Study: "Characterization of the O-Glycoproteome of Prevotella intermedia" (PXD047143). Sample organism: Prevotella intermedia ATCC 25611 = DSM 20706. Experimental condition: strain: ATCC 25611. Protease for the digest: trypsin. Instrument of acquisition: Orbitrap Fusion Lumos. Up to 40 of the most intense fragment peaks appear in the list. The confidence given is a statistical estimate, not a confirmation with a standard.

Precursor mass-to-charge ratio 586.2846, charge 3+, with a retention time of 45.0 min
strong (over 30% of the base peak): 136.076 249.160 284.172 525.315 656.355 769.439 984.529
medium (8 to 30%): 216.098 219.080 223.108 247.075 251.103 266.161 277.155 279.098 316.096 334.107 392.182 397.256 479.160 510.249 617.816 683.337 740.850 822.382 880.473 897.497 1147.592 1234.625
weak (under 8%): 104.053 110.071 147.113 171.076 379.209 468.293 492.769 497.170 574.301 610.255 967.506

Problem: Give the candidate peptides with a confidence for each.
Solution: LYDMSYSQLMGALHK
ID confidence: near certain

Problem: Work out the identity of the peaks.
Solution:
| m/z | ion |
|---|---|
| 147.113 | y(1) |
| 284.172 | y(2) |
| 397.256 | y(3) |
| 468.293 | y(4) |
| 525.315 | y(5) |
| 656.355 | y(6) |
| 769.439 | y(7) |
| 897.497 | y(8) |
| 984.529 | y(9) |
| 492.769 | y(9)(2+) |
| 1147.592 | y(10) |
| 574.301 | y(10)(2+) |
| 1234.625 | y(11) |
| 617.816 | y(11)(2+) |
| 683.337 | y(12)(2+) |
| 740.850 | y(13)(2+) |
| 822.382 | y(14)(2+) |
| 277.155 | b(2) |
| 392.182 | b(3) |
| 610.255 | b(5) |
| 266.161 | y(2)-H2O |
| 880.473 | y(8)-NH3 |
| 967.506 | y(9)-NH3 |
| 249.160 | a(2) |
| 216.098 | internal SQ |
| 219.080 | internal MS |
| 223.108 | internal SY-CO |
| 247.075 | internal DM |
| 251.103 | internal SY |
| 279.098 | internal YD |
| 316.096 | internal DMS-H2O |
| 334.107 | internal DMS |
| 379.209 | internal GALH |
| 497.170 | internal YDMS |
| 104.053 | imm M |
| 110.071 | imm H |
| 136.076 | imm Y |

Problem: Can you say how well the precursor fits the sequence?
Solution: Expected m/z 586.2847; deviation -0.3 ppm.

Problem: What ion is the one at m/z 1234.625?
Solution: That peak, m/z 1234.625, is y(11): the last 11 residues (SYSQLMGALHK), charge 1+.

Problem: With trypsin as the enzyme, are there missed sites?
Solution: No missed cleavages.